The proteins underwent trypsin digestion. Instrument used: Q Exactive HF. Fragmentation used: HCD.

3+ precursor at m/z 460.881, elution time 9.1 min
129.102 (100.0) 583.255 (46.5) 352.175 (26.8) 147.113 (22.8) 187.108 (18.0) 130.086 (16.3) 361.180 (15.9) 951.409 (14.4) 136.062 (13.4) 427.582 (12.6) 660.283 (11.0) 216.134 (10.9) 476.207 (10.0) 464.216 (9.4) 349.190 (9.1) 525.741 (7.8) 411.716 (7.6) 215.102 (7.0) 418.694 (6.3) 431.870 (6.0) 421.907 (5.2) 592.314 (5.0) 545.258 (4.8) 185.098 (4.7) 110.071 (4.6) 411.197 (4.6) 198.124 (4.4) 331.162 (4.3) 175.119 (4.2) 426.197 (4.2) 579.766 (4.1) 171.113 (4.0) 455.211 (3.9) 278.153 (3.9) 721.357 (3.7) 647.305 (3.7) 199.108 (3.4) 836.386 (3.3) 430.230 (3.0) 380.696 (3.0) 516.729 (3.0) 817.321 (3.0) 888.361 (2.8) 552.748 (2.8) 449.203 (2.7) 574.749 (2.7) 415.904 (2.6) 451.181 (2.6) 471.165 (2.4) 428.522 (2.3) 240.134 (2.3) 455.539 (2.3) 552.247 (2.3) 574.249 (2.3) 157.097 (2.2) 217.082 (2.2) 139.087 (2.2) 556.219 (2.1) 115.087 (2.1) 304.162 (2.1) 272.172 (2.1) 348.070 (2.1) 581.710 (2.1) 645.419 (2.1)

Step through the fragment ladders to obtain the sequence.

At charge 3+, a precursor m/z of 460.881 gives a neutral mass of 1379.621 Da.

Series: y; read from: C-terminus; start: water plus a proton (19.018):
y1 147.113: +128.095 = K
y2 278.153: +131.040 = M
y3 349.190: +71.037 = A
y4 464.216: +115.026 = D
y5 592.314: +128.098 = K
y6 721.357: +129.043 = E
y7 836.386: +115.029 = D
y8 951.409: +115.023 = D
What remains between the final y ion and the whole peptide (MH+)? 429.22 = unidentified residues

Series: b; read from: N-terminus; start: a proton (1.007):
b2 216.134: +215.127 = tentatively K + S, order unknown
b3 331.162: +115.028 = D
b4 430.230: +99.068 = V
b5 545.258: +115.028 = D
b6 660.283: +115.025 = D

Reading, N- to C-terminus: (215.127 Da)DVDDEKDAMK (unresolved stretches are given as masses).

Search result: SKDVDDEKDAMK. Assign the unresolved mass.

The gap of 215.127 is SK, calculated 215.127.
The whole peptide comes to 1379.624 Da, against 1379.621 measured.

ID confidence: firm, 99%
Interpreted peaks: 129.102 y1-H2O, 130.086 y1-NH3, 147.113 y1, 187.108 internal-DV-CO, 198.124 b2-H2O, 199.108 b2-NH3, 215.102 internal-DV, 216.134 b2, 278.153 y2, 331.162 b3, 349.190 y3, 352.175 y6-H2O++, 361.180 y6++, 418.694 y7++, 430.230 b4, 431.870 y11+++, 455.211 parent-NH3+++, 464.216 y4, 476.207 y8++, 516.729 b9++, 525.741 y9++, 545.258 b5, 552.247 b10++, 552.748 b10++ iso1, 574.249 y10-H2O++, 574.749 y10-H2O++ iso1, 583.255 y10++, 592.314 y5, 647.305 y11++, 660.283 b6, 721.357 y6, 836.386 y7, 951.409 y8